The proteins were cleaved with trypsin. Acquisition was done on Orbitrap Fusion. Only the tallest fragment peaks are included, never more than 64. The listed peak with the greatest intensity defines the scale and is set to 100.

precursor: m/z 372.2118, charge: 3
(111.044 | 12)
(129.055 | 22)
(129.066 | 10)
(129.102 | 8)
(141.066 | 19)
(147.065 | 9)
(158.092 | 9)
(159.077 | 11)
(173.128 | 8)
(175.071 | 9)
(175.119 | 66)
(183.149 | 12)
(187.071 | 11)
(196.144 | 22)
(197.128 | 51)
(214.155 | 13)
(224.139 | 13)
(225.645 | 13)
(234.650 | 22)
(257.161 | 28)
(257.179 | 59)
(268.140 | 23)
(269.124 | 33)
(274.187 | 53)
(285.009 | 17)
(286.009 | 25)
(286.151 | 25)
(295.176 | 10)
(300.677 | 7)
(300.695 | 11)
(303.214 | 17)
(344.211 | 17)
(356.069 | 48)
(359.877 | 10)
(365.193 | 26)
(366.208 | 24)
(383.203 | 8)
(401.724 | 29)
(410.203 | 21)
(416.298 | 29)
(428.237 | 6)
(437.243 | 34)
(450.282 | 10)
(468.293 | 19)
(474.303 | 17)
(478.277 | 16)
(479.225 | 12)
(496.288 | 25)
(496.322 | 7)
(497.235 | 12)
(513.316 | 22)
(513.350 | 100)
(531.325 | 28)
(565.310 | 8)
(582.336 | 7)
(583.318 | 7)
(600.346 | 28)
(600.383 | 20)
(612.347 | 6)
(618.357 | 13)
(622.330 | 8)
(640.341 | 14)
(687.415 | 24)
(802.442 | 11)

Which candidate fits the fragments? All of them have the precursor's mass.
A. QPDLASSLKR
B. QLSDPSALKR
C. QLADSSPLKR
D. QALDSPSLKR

Answer: C
Count the b and y ions that match: 3 for A, 4 for B, 12 for C and 9 for D.

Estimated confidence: 0.99
Marked peaks:
  158.092 y1-17
  159.077 internal AD-28
  175.071 internal SS
  175.119 y1
  187.071 internal AD
  214.155 a2
  224.139 b2-18
  257.179 y4(2+)
  295.176 b3-18
  300.695 y5(2+)
  303.214 y2
  344.211 y6(2+)
  366.208 precursor-18(3+)
  401.724 y7(2+)
  410.203 b4-18
  416.298 y3
  428.237 y8-18(2+)
  437.243 y8(2+)
  496.322 y4-17
  497.235 b5-18
  513.350 y4
  600.383 y5
  687.415 y6
  802.442 y7
Further peaks fit a co-eluting peptide: ERPLSGTVVR/3 at m/z 371.88, with y2 274.187, b2 286.151, b3 383.203, y4 474.303, b4 496.288, y5 531.325, b5 583.318, y6 618.357, b6 640.341